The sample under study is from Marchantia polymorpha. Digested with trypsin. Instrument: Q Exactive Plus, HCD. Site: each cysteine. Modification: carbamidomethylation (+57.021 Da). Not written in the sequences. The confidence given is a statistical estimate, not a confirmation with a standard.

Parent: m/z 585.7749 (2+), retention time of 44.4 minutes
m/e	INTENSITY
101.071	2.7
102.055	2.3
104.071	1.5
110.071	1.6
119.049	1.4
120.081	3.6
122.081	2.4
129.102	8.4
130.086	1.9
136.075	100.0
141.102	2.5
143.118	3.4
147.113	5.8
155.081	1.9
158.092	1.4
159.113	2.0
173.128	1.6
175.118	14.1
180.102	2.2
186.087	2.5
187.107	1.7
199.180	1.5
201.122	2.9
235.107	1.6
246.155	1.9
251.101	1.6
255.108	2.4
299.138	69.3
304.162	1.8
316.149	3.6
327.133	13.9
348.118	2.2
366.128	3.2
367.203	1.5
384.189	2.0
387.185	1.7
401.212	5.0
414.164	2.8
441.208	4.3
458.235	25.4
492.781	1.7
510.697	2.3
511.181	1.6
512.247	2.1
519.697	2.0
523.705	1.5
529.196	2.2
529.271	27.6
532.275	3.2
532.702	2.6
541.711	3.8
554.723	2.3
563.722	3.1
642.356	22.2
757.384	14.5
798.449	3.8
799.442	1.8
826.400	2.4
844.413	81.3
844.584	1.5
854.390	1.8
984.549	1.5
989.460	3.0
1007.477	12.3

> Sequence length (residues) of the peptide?
Its length is 10 residues.

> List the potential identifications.
YYSDLAGPER
ID confidence: 99%

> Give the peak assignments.
175.118 (y1); 304.162 (y2); 401.212 (y3); 458.235 (y4); 529.271 (y5); 642.356 (y6); 757.384 (y7); 844.413 (y8); 1007.477 (y9); 327.133 (b2); 414.164 (b3); 529.196 (b4); 158.092 (y1-NH3); 384.189 (y3-NH3); 441.208 (y4-NH3); 512.247 (y5-NH3); 826.400 (y8-H2O); 989.460 (y9-H2O); 511.181 (b4-H2O); 299.138 (a2); 155.081 (internal-GP); 251.101 (internal-YS); 316.149 (internal-SDL); 348.118 (internal-YSD-H2O); 366.128 (internal-YSD); 387.185 (internal-SDLA); 102.055 (immonium E); 136.075 (immonium Y)

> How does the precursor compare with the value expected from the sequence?
Error in ppm: 0.0 (calculated m/z 585.7749).

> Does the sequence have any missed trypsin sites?
None present.

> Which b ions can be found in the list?
b2, b3 and b4.

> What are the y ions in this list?
y1, y2, y3, y4, y5, y6, y7, y8 and y9.